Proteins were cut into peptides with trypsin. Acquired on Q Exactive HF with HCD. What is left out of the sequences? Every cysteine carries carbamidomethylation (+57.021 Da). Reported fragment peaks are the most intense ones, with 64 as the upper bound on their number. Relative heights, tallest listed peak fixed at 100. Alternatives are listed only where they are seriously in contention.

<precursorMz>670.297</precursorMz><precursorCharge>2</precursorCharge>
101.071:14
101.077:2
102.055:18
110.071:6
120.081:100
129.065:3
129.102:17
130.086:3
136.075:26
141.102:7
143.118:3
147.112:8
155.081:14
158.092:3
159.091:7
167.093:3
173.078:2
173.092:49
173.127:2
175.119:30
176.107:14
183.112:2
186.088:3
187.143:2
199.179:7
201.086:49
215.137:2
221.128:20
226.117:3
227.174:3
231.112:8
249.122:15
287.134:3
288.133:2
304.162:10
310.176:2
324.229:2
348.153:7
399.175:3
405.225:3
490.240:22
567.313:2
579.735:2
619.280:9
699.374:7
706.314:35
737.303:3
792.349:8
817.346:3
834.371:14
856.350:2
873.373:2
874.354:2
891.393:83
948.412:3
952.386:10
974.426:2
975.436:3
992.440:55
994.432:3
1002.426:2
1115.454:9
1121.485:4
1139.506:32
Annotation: y1 (175.119); y2 (304.162); y3 (490.240); y4 (619.280); y5 (706.314); y6 (834.371); y7 (891.393); y8 (992.440); y9 (1139.506); b2 (201.086); b3 (348.153); y1-17 (158.092); y2-17 (287.134); y6-17 (817.346); y8-18 (974.426); a2 (173.092); internal-GQ (186.088); internal-FT-28 (221.128); internal-FT-18 (231.112); internal-FT (249.122); Imm-Q (101.071); Imm-E (102.055); Imm-F (120.081); Imm-W (159.091)
First choice: AEFTGQSEWER
Certainty: high
Theoretical neutral mass: 1338.5840 Da; Share of listed intensity explained: 74%